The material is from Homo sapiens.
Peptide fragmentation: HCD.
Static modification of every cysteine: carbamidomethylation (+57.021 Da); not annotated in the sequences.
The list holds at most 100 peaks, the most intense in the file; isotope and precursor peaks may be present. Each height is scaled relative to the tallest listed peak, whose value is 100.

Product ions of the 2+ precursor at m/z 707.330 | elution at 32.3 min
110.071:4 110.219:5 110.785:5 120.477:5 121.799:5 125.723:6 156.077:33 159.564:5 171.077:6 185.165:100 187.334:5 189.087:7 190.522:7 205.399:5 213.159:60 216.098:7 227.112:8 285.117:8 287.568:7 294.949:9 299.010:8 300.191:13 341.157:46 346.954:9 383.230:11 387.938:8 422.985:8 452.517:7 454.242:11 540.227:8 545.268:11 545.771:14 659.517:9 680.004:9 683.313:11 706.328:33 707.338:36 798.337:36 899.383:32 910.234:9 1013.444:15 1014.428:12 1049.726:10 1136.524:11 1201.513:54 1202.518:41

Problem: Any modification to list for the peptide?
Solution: No.

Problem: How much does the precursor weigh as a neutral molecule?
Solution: That works out to 1412.645 Da: (m/z − 1.00728) × 2.

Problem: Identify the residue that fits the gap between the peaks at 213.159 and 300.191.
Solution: The residue matching the gap of 87.032 is serine (S), residue mass 87.032.

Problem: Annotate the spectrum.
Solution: y1+ +H = 156.077, y2+ +A = 227.112, y4+ +GG = 341.157, y5+ +I = 454.242, y7+ +DN = 683.313, y8+ +D = 798.337, y9+ +T = 899.383, y10+ +N = 1013.444, y12+ +ST = 1201.513, b2+ +VL = 213.159, b3+ +S = 300.191, b4-H2O+ = 383.230, a2+ = 185.165, parent++ = 707.338, internal ST-H2O = 171.077, internal ST = 189.087, internal TN = 216.098, immonium H = 110.071, y12+ M+1 = 1202.518

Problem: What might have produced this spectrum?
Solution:
1. VLSTNTDDNIGGAH [99%]

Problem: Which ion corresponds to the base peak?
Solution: m/z 185.165 is labelled a2+, which refers to the first 2 residues (VL), charge 1+, minus CO.

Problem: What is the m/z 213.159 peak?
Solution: m/z 213.159 is identified as b2+, representing the first 2 residues (VL), charge 1+.